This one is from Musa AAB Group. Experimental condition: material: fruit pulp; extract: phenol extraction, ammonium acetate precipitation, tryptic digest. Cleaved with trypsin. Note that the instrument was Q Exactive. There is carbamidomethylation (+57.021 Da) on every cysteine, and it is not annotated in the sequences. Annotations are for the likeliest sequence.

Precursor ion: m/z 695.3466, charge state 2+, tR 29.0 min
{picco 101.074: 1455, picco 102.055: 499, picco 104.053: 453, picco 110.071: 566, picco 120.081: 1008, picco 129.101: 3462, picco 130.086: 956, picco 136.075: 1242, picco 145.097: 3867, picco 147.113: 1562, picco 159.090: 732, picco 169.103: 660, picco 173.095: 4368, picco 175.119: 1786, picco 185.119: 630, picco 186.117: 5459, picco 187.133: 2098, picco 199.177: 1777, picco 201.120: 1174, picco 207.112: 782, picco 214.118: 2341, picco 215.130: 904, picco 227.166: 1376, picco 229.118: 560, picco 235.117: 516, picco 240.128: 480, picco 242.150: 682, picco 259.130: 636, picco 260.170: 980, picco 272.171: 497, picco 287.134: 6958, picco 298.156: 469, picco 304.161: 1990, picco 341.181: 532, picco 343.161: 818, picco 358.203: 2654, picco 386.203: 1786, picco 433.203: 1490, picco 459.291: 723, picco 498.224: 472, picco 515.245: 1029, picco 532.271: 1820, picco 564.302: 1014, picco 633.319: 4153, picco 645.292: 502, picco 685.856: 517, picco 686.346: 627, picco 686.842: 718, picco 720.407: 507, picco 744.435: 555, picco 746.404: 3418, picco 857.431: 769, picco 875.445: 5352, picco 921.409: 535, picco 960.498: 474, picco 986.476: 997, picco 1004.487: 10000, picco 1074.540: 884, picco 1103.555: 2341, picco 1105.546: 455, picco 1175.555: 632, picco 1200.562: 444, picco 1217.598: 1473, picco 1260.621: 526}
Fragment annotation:
- y1 +R, 175.119
- y2 +E, 304.161
- y3 +E, 433.203
- y4 +V, 532.271
- y5 +T, 633.319
- y6 +L, 746.404
- y7 +E, 875.445
- y8 +E, 1004.487
- y9 +V, 1103.555
- y10 +N, 1217.598
- b3 +TAN, 287.134
- b4 +V, 386.203
- b5 +E, 515.245
- y7-H2O, 857.431
- y8-H2O, 986.476
- y10-NH3, 1200.562
- b5-NH3, 498.224
- a2, 145.097
- precursor-H2O 2+, 686.346
- int(NV), 214.118
- int(VE), 229.118
- int(NVE), 343.161
- imm E, 102.055
- precursor-H2O 2+ 13C, 686.842
Proposed peptide: TANVEELTVEER
Est. probability: 99%
Competing matches: n/a
Mods: none
Chemical formula: C57H96N16O24
Theoretical neutral mass: 1388.6783 Da
Share of listed intensity explained: 55%
Bond coverage: 10 of 11
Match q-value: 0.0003
From protein: (wild Malaysian banana) hypothetical protein (GSMUA_329220.1, A0A804L0R0)
Measured neutral mass: 1388.679 Da